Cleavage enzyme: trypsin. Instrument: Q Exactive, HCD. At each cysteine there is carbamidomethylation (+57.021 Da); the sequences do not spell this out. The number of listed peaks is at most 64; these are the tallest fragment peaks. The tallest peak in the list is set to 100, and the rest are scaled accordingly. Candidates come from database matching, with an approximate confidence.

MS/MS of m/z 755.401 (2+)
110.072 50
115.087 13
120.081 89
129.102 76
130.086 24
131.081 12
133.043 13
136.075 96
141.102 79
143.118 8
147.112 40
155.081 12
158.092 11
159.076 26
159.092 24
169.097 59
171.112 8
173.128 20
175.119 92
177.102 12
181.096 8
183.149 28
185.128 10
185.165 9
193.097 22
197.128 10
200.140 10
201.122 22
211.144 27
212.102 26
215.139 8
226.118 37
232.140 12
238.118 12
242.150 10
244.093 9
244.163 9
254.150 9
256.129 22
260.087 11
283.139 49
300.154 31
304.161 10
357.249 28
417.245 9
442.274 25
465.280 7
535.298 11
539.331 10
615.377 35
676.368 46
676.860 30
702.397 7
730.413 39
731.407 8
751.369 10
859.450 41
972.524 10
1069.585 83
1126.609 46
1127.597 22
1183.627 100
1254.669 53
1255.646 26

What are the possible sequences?
ASPAGGPLEDVVIER (0.99)

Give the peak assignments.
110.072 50 ?
115.087 13 ?
120.081 89 ?
129.102 76 ?
130.086 24 ?
131.081 12 a2
133.043 13 ?
136.075 96 ?
141.102 79 ?
143.118 8 ?
147.112 40 ?
155.081 12 ?
158.092 11 y1-NH3
159.076 26 b2
159.092 24 ?
169.097 59 ?
171.112 8 ?
173.128 20 ?
175.119 92 y1
177.102 12 ?
181.096 8 ?
183.149 28 ?
185.128 10 ?
185.165 9 ?
193.097 22 ?
197.128 10 ?
200.140 10 ?
201.122 22 ?
211.144 27 ?
212.102 26 internal-GGP
215.139 8 ?
226.118 37 internal-PAG
232.140 12 ?
238.118 12 b3-H2O
242.150 10 ?
244.093 9 ?
244.163 9 ?
254.150 9 ?
256.129 22 b3
260.087 11 ?
283.139 49 internal-PAGG
300.154 31 ?
304.161 10 y2
357.249 28 ?
417.245 9 y3
442.274 25 ?
465.280 7 ?
535.298 11 y9^2+
539.331 10 ?
615.377 35 y5
676.368 46 y13^2+
676.860 30 ?
702.397 7 ?
730.413 39 y6
731.407 8 ?
751.369 10 ?
859.450 41 y7
972.524 10 y8
1069.585 83 y9
1126.609 46 y10
1127.597 22 ?
1183.627 100 y11
1254.669 53 y12
1255.646 26 ?

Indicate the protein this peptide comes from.
Peptidyl-prolyl cis-trans isomerase FKBP10 (FKBP10, Q96AY3), residues 34 to 48.

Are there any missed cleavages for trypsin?
Missed sites: 0.

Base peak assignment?
The peak at m/z 1183.627 is assigned to y11, which represents the last 11 residues (GGPLEDVVIER), charge 1+.

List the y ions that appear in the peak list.
y1, y2, y3, y5, y6, y7, y8, y9, y10, y11, y12 and y13.